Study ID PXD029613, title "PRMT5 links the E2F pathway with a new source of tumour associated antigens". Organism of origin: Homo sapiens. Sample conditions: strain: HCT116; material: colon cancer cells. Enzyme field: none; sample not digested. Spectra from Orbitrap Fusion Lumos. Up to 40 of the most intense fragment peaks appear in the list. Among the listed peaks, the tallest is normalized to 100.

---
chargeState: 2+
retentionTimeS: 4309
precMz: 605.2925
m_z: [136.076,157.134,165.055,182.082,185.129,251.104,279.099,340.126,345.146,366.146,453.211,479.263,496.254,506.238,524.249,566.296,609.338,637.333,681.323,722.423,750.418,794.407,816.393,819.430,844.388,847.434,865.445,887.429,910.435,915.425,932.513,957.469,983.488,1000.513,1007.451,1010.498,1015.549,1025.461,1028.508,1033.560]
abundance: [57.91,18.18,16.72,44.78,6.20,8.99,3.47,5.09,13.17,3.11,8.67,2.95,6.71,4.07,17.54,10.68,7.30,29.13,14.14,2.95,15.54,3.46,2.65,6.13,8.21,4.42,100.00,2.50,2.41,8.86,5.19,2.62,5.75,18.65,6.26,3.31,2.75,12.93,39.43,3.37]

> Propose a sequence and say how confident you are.
- ALDSHILDYY - 99%

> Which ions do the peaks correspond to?
136.076 immonium Y
157.134 a2+
182.082 y1+
185.129 b2+
251.104 internal DY-CO
279.099 internal DY
340.126 internal DSH
345.146 y2+
453.211 internal LDSH
479.263 internal HILD
496.254 a5+
506.238 b5-H2O+
524.249 b5+
609.338 a6+
637.333 b6+
722.423 a7+
750.418 b7+
847.434 b8-H2O+
865.445 b8+
910.435 y7+
1000.513 a9+
1007.451 y8-H2O+
1010.498 b9-H2O+
1025.461 y8+
1028.508 b9+

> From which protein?
tRNA (guanine(6)-N(2))-methyltransferase THUMP3 (THUMPD3, Q9BV44), residues 179 to 188.

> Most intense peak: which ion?
Identity of m/z 865.445: b8+ - the first 8 residues (ALDSHILD), charge 1+.